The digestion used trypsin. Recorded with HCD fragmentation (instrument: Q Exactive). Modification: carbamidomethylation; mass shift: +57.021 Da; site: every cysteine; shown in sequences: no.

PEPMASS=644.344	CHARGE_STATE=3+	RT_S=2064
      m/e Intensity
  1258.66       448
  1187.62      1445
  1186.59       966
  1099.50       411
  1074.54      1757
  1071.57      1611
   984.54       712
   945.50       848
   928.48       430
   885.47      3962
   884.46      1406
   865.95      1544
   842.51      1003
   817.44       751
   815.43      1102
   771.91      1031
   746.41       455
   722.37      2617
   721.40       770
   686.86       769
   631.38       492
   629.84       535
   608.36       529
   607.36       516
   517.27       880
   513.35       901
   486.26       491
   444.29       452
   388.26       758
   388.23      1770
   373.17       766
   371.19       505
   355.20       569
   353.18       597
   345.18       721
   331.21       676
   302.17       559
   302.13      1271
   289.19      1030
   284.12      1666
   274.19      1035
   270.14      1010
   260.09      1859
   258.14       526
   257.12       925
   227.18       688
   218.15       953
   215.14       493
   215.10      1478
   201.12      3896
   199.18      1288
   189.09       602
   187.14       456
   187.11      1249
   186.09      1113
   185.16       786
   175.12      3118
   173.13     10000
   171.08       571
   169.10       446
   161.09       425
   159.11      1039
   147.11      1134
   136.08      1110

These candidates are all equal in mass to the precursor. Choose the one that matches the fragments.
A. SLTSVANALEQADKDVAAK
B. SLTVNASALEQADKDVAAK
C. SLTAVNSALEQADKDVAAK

Option A, SLTSVANALEQADKDVAAK. b and y ions matched to peaks: 19 for A, 16 for B and 16 for C.

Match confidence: 99%
Matched peaks: 147.11 is y1; 159.11 is int(SV-CO); 161.09 is int(TS-CO); 169.10 is int(SV-H2O); 171.08 is int(TS-H2O); 173.13 is a2; 186.09 is int(AN); 187.11 is int(SV); 187.14 is int(LT-CO); 189.09 is int(TS); 201.12 is b2; 215.14 is int(LT); 218.15 is y2; 257.12 is int(ANA); 258.14 is int(SVA); 289.19 is y3; 302.17 is b3; 371.19 is b4-H2O; 388.26 is y4; 486.26 is y5-NH3; 629.84 is y12 2+; 631.38 is y6; 686.86 is y13 2+; 722.37 is y14 2+; 746.41 is y7; 771.91 is y15 2+; 815.43 is y16 2+; 817.44 is y8; 865.95 is y17 2+; 928.48 is y9-NH3; 945.50 is y9; 1074.54 is y10; 1187.62 is y11; 1258.66 is y12
Another precursor seems to contribute: VDSVYNYLGVR/2 at m/z 642.84, with 175.12 is y1; 215.10 is b2; 274.19 is y2; 302.13 is b3; 331.21 is y3; 444.29 is y4; 607.36 is y5; 721.40 is y6; 884.46 is y7